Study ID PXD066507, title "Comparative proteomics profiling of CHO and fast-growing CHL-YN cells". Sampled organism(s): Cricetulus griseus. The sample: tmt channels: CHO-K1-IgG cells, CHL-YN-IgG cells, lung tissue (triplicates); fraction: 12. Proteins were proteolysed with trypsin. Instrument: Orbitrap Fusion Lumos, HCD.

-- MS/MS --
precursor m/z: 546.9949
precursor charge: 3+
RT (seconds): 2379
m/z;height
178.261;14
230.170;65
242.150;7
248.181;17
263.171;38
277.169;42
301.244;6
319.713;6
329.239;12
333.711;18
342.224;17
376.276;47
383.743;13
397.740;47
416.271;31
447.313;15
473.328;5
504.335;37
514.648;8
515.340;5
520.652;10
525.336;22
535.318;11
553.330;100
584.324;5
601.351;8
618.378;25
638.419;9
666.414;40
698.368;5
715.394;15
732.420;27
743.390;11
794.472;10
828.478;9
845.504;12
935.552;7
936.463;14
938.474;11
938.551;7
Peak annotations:
y1 376.276
y2 447.313
y3 504.335
y4 618.378
y5 732.420
y6 845.504
b1 329.239
b2 416.271
b3 553.330
b3^2+ 277.169
b4 666.414
b4^2+ 333.711
b5 794.472
b5^2+ 397.740
y4-17 601.351
y5-17 715.394
y6-17 828.478
b3-18 535.318
a1 301.244
a3 525.336
a4 638.419
int. LQ 242.150
tag ion 230.170
Assignment: [TMT6plex]-VSHLQLNNGAK[TMT6plex] (prob. 0.99)
Mods: a TMT 6/10/11-plex tag on the N-terminus and a TMT 6/10/11-plex tag on K11; Elemental formula: C66[13C]8H125N19[15N]2O20; Precursor mass error: +0.6 ppm; From protein: aldose reductase (Akr1b1, G3HH30); Species: Cricetulus griseus; Residues whose order the peaks leave open: none